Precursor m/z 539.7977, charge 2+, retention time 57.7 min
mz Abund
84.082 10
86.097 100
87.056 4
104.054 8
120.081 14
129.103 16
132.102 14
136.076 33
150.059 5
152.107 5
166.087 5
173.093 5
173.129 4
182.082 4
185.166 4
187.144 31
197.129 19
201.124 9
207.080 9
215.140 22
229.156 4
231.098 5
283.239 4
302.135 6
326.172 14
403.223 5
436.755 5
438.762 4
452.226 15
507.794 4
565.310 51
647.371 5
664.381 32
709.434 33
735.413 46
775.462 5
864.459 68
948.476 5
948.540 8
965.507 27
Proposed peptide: LTEAVLNRY, very strong, 99%
Modifications: none
Elemental formula: C48H79N13O15
Calculated mass: 1077.5819 Da
Bond coverage: 7 of 8
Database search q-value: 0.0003
From protein: Kinesin-like protein KIF26B (KIF26B, Q2KJY2)
Species: Homo sapiens
Observed mass: 1077.581 Da
Stretches of unproven order: N7-R8
Ion assignments: 182.082 = y1, 452.226 = y3, 565.310 = y4, 664.381 = y5, 735.413 = y6, 864.459 = y7, 965.507 = y8, 215.140 = b2, 948.476 = y8-NH3, 197.129 = b2-H2O, 326.172 = b3-H2O, 187.144 = a2, 231.098 = TE internal, 302.135 = TEA internal, 86.097 = imm(L/I), 87.056 = imm(N), 136.076 = imm(Y)

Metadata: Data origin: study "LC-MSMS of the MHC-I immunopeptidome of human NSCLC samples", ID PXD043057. Sample from Homo sapiens. The sample: material: lung tumor tissue; clinical group: non-small cell lung carcinoma; extract: MHC class I immunoprecipitation (W6/32), eluted peptides. Was there a digestion step? No, the peptides were measured without protease treatment. Mass spectrometer: orbitrap.